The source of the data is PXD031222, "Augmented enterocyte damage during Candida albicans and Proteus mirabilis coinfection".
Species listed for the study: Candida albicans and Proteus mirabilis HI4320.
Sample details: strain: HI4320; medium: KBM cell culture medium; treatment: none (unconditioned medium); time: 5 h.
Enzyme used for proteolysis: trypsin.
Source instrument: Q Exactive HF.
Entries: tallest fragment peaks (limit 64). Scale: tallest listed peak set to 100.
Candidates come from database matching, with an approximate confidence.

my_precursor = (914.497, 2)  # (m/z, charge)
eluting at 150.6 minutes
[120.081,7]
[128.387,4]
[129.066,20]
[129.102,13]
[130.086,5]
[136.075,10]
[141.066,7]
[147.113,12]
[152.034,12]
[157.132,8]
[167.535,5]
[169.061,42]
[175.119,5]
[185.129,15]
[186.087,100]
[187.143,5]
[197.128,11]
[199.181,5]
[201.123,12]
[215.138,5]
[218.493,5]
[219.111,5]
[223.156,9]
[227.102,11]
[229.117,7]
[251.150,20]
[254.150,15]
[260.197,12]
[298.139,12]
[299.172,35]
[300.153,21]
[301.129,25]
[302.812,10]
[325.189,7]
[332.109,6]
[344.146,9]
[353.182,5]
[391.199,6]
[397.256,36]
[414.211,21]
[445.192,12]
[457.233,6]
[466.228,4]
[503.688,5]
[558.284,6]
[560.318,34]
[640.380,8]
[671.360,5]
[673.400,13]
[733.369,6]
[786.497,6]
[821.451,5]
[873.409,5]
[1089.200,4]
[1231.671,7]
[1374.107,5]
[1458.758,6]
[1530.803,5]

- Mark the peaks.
  y(1)+ +K (147.113), y(2)+ +L (260.197), y(3)+ +H (397.256), y(4)+ +Y (560.318), y(5)+ +I (673.400), y(6)+ +L (786.497), b(2)+ +GQ (186.087), b(3)+ +L (299.172), y(1)-H2O+ (129.102), y(1)-NH3+ (130.086), b(2)-NH3+ (169.061), b(4)-NH3+ (353.182), int(LA-CO) (157.132), int(LA) (185.129), int(LT-CO) (187.143), int(LT-H2O) (197.128), int(DL-CO) (201.123), int(LT) (215.138), int(HL-CO) (223.156), int(DL) (229.117), int(HL) (251.150), int(LAD) (300.153), int(YH) (301.129), int(TDD) (332.109), int(DDI) (344.146), int(IYH) (414.211), int(DLTD) (445.192), immonium Y (136.075)

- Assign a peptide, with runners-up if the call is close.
  GQLADLTDDILIYHLK
Match confidence: very high, 99%

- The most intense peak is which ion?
  The identity of the m/z 186.087 peak is b(2)+: the first 2 residues (GQ), charge 1+.

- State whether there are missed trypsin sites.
  No missed sites.

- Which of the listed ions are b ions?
  b2 and b3.